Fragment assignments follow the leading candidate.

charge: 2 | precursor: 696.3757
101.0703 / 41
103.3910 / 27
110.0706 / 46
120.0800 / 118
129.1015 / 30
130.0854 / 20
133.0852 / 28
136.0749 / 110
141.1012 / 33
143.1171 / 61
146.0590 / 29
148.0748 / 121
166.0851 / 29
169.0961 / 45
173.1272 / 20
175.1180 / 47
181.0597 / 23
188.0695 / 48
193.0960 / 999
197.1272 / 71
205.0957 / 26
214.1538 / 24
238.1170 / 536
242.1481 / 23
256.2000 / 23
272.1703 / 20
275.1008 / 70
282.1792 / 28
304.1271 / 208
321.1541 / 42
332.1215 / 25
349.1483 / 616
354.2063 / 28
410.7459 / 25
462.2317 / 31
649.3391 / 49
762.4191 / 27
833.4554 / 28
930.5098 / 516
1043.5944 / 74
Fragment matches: y1 175.1180 | y6 649.3391 | y7 762.4191 | y8 833.4554 | y9 930.5098 | y10 1043.5944 | b2 349.1483 | b3 462.2317 | b2-17 332.1215 | a1 193.0960 | a2 321.1541 | internal PA-28 141.1012 | internal PA 169.0961 | internal GF 205.0957 | internal QI-28 214.1538 | internal QI 242.1481 | internal IPA 282.1792 | Imm-Q 101.0703 | Imm-F 120.0800 | Imm-Y 136.0749
Candidate peptides:
#1 (+57.02)-YQIPALAQAGFR (70%)

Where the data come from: Proteins were subjected to digestion with trypsin. Fragmentation mode: HCD.